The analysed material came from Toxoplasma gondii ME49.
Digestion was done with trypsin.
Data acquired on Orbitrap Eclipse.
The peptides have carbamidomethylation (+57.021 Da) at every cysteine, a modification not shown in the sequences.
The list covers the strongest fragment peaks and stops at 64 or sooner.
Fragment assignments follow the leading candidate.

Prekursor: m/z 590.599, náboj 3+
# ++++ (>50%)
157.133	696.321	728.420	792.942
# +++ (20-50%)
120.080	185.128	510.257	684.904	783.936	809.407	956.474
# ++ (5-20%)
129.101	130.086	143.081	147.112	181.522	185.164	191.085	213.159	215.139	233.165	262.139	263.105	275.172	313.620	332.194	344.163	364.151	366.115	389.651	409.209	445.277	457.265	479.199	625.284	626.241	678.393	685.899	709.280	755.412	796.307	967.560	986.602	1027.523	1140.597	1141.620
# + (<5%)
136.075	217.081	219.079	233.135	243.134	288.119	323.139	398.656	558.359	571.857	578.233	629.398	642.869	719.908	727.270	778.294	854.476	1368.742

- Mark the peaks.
    147.112 y1 +K
  262.139 y2 +D
  409.209 y3 +F
  510.257 y4 +T
  625.284 y5 +D
  696.321 y6 +A
  809.407 y7 +I
  956.474 y8 +F
  219.079 b2 +SM
  366.115 b3 +M(+15.99)
  479.199 b4 +I
  626.241 b5 +M(+15.99)
  129.101 y1-H2O
  130.086 y1-NH3
  709.280 b6-H2O
  796.307 b7-H2O
  191.085 a2
  288.119 ADT internal
  364.151 DTF internal
  120.080 immonium F

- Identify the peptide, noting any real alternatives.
  SMM(+15.99)IM(+15.99)TSFIADTFDK (probable, 95%); or SM(+15.99)MIM(+15.99)TSFIADTFDK (outside chance, 5%)

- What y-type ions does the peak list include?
  y1, y2, y3, y4, y5, y6, y7 and y8.